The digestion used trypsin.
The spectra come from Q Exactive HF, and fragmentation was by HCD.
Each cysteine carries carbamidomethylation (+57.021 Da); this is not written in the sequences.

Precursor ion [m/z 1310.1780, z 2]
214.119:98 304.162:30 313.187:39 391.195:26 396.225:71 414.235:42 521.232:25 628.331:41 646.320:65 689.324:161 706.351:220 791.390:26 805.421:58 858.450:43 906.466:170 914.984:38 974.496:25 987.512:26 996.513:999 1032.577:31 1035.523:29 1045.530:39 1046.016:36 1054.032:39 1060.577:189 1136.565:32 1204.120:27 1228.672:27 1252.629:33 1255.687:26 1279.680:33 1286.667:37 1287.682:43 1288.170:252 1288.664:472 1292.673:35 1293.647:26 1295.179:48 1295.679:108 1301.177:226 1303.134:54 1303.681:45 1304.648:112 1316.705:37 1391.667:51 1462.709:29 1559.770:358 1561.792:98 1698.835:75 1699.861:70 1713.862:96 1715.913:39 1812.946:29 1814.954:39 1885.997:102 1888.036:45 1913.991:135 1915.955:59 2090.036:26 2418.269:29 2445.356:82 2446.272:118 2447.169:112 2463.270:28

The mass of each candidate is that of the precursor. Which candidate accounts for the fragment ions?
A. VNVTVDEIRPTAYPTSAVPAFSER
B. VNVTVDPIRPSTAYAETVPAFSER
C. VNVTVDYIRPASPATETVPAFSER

C: VNVTVDYIRPASPATETVPAFSER. Matched b and y ions per candidate: 13 for A, 16 for B and 25 for C.

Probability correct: 99%
Annotated peaks: 996.51 -> y18^2+ | 1559.77 -> y15 | 1301.18 -> parent-18^2+ | 706.35 -> y6 | 1060.58 -> b9 | 906.47 -> y8 | 689.32 -> y6-17 | 1913.99 -> b18 | 1304.65 -> y12 | 1886.00 -> a18 | 214.12 -> b2 | 1713.86 -> b16 | 1698.84 -> y16-17 | 396.23 -> b4-18 | 805.42 -> y7 | 1391.67 -> y13 | 858.45 -> y16^2+ | 414.24 -> b4 | 628.33 -> b6 | 1045.53 -> y19-17^2+ | 1814.95 -> b17 | 1054.03 -> y19^2+ | 313.19 -> b3 | 914.98 -> y17^2+ | 1136.57 -> y10 | 304.16 -> y2 | 1462.71 -> y14 | 1035.52 -> y9 | 1228.67 -> b11 | 2090.04 -> y19-17 | 791.39 -> b7 | 391.20 -> y3 | 987.51 -> y18-18^2+ | 521.23 -> y4-17